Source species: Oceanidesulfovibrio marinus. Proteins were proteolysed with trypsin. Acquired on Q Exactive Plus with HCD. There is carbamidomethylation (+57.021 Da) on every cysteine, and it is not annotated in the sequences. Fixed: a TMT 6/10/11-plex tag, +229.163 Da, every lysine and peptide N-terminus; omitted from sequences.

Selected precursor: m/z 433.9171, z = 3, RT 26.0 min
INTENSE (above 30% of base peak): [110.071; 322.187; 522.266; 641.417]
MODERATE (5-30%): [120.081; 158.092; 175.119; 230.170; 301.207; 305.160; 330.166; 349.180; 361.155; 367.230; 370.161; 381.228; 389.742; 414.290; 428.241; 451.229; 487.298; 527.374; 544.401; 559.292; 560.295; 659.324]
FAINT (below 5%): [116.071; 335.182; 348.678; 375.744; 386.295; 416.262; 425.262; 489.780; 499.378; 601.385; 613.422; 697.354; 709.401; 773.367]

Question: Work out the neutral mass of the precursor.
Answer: Subtract 1.00728 from the m/z and multiply the result by 3: 1298.729 Da.

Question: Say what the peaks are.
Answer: 175.12 [y1], 322.19 [y2], 451.23 [y3], 522.27 [y4], 659.32 [y5], 330.17 [y5 2+], 773.37 [y6], 301.21 [b1], 414.29 [b2], 527.37 [b3], 641.42 [b4], 389.74 [b5 2+], 425.26 [b6 2+], 489.78 [b7 2+], 158.09 [y1-NH3], 305.16 [y2-NH3], 381.23 [b5-NH3 2+], 386.30 [a2], 499.38 [a3], 613.42 [a4], 428.24 [parent-NH3 3+], 110.07 [immonium H], 120.08 [immonium F], 230.17 [intact tag]

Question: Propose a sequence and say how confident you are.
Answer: ALLNHAEFR (prob. 99%)